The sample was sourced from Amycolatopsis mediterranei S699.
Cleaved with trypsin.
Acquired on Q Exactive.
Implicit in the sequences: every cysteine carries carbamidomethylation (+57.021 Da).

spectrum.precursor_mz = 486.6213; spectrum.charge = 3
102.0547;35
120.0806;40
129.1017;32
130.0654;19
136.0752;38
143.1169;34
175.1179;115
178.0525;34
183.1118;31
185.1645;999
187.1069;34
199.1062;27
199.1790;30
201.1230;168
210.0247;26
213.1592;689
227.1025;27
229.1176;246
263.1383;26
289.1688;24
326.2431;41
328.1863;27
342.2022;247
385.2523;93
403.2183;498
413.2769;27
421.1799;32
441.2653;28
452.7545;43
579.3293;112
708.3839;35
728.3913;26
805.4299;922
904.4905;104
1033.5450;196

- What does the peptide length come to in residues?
  13 residues long.

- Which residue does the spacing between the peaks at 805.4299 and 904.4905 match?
  A residue mass of 99.0684, that of valine (V), matches the observed gap of 99.0606.

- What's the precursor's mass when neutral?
  By the relation M = (m/z − 1.00728) × 3, M is 1456.842 Da.

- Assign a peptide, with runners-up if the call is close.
  IVLVEVPEGHPIR (prob. 0.99)

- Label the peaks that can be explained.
  immonium E = 102.0547, y1 = 175.1179, a2 = 185.1645, int. PE-CO = 199.1062, int. VE-CO = 201.1230, b2 = 213.1592, int. PE = 227.1025, int. VE = 229.1176, b3 = 326.2431, int. VEV = 328.1863, int. LVE = 342.2022, y3 = 385.2523, y7++ = 403.2183, int. PEGH = 421.1799, y8++ = 452.7545, y5 = 579.3293, y6 = 708.3839, y7 = 805.4299, y8 = 904.4905, y9 = 1033.5450

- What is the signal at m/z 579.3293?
  The peak at m/z 579.3293 is the ion y5, which here means the last 5 residues (GHPIR), charge 1+.